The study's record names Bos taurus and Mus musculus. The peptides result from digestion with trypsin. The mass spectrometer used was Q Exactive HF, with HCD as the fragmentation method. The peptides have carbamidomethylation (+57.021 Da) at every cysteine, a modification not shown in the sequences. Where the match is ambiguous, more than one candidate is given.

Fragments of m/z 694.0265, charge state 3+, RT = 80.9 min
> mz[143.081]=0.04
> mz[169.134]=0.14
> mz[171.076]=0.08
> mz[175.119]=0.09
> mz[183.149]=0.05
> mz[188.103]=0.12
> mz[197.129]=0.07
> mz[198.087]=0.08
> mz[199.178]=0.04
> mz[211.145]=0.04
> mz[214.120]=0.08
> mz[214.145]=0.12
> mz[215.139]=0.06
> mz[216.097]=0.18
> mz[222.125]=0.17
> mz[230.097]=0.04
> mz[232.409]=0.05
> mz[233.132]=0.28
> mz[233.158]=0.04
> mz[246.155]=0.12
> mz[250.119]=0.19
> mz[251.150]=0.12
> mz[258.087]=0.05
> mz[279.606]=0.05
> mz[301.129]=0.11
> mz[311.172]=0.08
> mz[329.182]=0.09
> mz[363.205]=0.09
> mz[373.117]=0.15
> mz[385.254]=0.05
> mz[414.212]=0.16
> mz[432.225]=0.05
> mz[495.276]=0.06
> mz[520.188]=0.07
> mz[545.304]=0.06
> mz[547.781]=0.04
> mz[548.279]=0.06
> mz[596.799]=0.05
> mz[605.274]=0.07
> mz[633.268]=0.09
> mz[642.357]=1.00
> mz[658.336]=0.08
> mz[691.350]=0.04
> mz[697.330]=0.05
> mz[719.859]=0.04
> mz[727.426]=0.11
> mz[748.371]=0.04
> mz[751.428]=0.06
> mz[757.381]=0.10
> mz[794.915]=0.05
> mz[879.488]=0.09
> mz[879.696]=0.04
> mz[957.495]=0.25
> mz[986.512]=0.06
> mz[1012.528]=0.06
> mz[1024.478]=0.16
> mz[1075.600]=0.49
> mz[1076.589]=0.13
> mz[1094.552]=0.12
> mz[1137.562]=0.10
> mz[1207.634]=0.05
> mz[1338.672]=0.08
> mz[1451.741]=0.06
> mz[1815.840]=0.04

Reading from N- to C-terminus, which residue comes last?
R = arginine.

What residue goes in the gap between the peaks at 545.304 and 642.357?
The step is 97.053; proline (P) has residue mass 97.053 and matches it.

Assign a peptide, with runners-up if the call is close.
NTIYHLMLHSLDPLGEAR
Match probability: 99%

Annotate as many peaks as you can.
y1+ (175.119), internal PL-CO (183.149), y3++ (188.103), internal TI-H2O (197.129), b2-H2O+ (198.087), internal PL (211.145), internal TI (215.139), b2+ (216.097), y2+ (246.155), internal HL (251.150), internal YH (301.129), b3-H2O+ (311.172), b3+ (329.182), y4-H2O+ (414.212), y4+ (432.225), internal HLML (495.276), y5+ (545.304), y10++ (547.781), b10-H2O++ (596.799), y6+ (642.357), b12++ (719.859), y7+ (757.381), y14++ (794.915), y9+ (957.495), b8+ (986.512), y10+ (1094.552), y11+ (1207.634), y12+ (1338.672)

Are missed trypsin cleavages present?
None.

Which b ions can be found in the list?
b2, b3, b8 and b12.

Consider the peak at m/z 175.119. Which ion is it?
The peak at m/z 175.119 is y1+: the last residue (R), charge 1+.